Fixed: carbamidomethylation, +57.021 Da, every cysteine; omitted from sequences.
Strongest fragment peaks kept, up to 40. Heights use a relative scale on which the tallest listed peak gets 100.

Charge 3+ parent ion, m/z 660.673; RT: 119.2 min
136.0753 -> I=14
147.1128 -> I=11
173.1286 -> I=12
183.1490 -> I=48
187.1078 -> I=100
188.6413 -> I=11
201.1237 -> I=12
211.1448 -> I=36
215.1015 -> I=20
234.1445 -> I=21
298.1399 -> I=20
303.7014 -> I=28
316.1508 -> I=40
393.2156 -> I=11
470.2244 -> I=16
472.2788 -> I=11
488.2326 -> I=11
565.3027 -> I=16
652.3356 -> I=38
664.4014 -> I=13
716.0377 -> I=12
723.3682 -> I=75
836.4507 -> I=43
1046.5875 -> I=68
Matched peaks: 147.1128 y1, 234.1445 y2, 565.3027 y5, 652.3356 y6, 723.3682 y7, 836.4507 y8, 1046.5875 y10, 215.1015 b2, 316.1508 b3, 488.2326 b5, 298.1399 b3-H2O, 470.2244 b5-H2O, 187.1078 a2, 173.1286 int VT-CO, 183.1490 int PL-CO, 201.1237 int VT, 211.1448 int PL
Sequence: DVTATVDTMPLIASSIMSK
Certainty: secure
PTMs: none; Monoisotopic mass: 1978.9955 Da; Explained intensity: 85%; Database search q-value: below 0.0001; Organism: Streptococcus mutans

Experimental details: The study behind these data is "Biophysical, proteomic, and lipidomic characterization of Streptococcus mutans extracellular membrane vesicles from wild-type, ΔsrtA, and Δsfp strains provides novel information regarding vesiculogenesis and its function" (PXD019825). Sample species: Streptococcus mutans serotype C. Conditions of this sample: material: cytoplasmic membrane; medium: Terleckyj defined medium; genotype: srtA deletion. Protease for the digest: trypsin. Instrument | Q Exactive HF.